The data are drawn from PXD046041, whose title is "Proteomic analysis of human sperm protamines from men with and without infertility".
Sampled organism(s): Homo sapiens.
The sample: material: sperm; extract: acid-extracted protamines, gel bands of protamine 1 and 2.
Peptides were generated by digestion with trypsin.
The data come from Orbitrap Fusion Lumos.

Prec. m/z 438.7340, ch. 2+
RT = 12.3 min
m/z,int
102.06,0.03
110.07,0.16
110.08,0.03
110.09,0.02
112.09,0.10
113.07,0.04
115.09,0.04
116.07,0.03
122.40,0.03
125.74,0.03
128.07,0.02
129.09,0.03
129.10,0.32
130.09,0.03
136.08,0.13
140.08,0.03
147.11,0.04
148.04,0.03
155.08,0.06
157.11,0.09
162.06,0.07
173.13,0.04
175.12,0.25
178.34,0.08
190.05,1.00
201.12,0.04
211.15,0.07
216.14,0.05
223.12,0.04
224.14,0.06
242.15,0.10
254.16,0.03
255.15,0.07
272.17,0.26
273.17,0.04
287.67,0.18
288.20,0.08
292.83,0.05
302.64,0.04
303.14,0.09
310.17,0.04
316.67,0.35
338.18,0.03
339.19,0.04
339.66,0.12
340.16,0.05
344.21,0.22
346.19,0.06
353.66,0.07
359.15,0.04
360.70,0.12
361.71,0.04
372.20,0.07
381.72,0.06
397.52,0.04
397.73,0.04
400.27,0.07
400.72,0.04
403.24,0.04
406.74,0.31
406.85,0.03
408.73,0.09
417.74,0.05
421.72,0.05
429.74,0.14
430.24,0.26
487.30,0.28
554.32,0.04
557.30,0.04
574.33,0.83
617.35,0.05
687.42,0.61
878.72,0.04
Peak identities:
y1 +R	175.12
y2 +P	272.17
y3 +K	400.27
y4 +S	487.30
y5 +S	574.33
y5++	287.67
y6 +I	687.42
y6++	344.21
b1 +(+42.01)-M(+15.99)	190.05
b2 +I	303.14
y1-H2O	157.11
y2-H2O	254.16
y2-NH3	255.15
y5-NH3	557.30
a1	162.06
precursor-CH4SO++	406.74
internal IS-CO	173.13
internal IS	201.12
internal SK	216.14
immonium R-NH3	112.09
Best match: (+42.01)-M(+15.99)ISSKPR
Reliability: 99%
Modifications: acetylation on the N-terminus and oxidation on M1
Elemental formula: C36H65N11O12S
Monoisotopic mass: 875.4535 Da
Precursor error: -0.0 ppm
Share of listed intensity explained: 56%
Bond coverage: 6 of 6